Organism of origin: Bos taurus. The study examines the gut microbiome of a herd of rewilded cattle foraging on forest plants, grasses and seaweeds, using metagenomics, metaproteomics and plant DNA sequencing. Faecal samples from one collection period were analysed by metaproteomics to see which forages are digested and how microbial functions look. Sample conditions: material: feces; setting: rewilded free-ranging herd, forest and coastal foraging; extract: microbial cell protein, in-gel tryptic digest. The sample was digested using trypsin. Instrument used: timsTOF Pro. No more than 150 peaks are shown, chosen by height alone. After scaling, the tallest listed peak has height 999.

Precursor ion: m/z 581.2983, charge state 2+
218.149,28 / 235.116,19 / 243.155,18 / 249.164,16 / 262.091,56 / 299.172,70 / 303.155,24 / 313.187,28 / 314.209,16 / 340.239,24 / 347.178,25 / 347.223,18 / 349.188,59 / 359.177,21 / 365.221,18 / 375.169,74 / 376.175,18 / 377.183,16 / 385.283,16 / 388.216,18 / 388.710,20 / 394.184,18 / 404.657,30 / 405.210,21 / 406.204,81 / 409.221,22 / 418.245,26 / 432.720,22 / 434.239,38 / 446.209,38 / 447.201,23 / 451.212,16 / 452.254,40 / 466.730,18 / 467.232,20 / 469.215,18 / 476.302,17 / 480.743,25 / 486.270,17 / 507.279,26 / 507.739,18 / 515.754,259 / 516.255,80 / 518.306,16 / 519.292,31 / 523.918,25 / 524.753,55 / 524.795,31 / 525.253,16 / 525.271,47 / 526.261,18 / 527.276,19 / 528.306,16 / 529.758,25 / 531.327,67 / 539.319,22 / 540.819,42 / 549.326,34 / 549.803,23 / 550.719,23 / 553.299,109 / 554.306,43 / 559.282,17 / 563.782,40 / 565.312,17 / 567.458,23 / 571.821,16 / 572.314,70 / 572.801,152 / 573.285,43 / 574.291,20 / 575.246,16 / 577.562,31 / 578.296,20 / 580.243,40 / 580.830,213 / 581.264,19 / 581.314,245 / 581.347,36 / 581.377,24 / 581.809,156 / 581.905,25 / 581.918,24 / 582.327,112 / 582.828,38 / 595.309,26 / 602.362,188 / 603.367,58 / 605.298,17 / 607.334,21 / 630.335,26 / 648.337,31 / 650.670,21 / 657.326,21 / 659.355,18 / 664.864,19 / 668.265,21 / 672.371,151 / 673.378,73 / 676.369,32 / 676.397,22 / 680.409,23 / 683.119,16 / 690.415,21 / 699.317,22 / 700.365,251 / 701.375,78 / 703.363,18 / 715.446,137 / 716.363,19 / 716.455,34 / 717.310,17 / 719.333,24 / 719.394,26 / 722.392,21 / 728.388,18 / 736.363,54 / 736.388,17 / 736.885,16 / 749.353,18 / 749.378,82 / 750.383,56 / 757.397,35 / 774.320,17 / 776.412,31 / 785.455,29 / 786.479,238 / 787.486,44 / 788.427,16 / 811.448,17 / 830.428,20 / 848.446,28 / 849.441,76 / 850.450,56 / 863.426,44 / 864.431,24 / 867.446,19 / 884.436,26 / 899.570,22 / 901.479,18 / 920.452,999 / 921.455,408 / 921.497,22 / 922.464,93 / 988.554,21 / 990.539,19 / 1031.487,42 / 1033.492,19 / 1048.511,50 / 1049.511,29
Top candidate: IQGYFTSFAK, confident
Mods: none | Chemical formula: C56H80N12O15 | Theoretical neutral mass: 1160.5866 Da | Precursor error: -3.9 ppm | Share of listed intensity explained: 36% | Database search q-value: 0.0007 | Source protein: E3 ubiquitin-protein ligase RNF213 (LOC509283, A0A3Q1LV49) | Neutral mass: 1160.582 Da
Explained peaks: y8 (920.452) | y8 isotope (921.455) | y9-H2O^2+ (515.754) | y6 (700.365) | y5 (553.299) | y8 2nd isotope (922.464) | y9-H2O^2+ isotope (516.255) | y6 isotope (701.375) | b3 (299.172) | y9^2+ (524.753) | y9 (1048.511) | y7 (863.426) | y5 isotope (554.306) | y9-NH3 (1031.487) | y4 (452.254) | y4-H2O (434.239) | y9 isotope (1049.511) | y2 (218.149) | y7 isotope (864.431) | y3 (365.221) | y9^2+ isotope (525.253)
Apparently also in the isolation window: M[Oxidation]NLAIALTAAR [z=2] - b3 (375.169) | b4 (446.209) | y5 (531.327) | y6 (602.362) | y7 (715.446) | y8 (786.479) | y9 (899.570)